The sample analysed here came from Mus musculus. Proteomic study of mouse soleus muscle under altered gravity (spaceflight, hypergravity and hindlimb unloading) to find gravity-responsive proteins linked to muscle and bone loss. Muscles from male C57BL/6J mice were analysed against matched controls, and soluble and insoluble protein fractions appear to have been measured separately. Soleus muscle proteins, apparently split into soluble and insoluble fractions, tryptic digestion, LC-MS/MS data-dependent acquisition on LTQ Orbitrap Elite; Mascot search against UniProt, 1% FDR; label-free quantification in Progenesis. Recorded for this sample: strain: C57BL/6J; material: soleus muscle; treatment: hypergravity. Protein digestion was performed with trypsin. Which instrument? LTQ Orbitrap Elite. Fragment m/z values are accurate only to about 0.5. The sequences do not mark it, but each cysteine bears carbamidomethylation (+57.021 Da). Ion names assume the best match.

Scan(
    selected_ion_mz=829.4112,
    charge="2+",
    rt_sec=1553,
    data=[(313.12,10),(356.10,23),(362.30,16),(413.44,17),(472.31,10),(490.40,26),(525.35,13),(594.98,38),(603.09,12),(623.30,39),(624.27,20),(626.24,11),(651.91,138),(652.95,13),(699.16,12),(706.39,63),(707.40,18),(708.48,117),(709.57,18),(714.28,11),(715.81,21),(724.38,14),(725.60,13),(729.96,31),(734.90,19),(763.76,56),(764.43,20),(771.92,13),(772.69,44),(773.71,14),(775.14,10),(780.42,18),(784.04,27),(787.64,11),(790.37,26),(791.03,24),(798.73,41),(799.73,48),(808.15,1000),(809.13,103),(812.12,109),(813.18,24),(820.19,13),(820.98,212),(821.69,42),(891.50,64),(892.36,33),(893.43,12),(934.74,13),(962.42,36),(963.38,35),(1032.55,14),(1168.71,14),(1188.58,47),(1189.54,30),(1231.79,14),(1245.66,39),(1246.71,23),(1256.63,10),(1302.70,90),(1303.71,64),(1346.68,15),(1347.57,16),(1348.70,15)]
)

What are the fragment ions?
y4 = 362.30, y5 = 490.40, y7 = 706.39, y9 = 891.50, y10 = 962.42, y12 = 1188.58, y12^2 = 594.98, y13 = 1245.66, y13^2 = 623.30, y14 = 1302.70, y14^2 = 651.91, y15^2 = 708.48, y16^2 = 772.69, b3 = 356.10, y7 iso1 = 707.40, y9 iso1 = 892.36, y12 iso1 = 1189.54, y13 iso1 = 1246.71, y14 iso1 = 1303.71

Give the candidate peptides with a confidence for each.
[+43.0058]-AQIGGPEAGKSEQSGAK
Confidence: strong, 85%
Lower-ranked matches: none of these (very weak, 15%)

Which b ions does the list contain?
b3.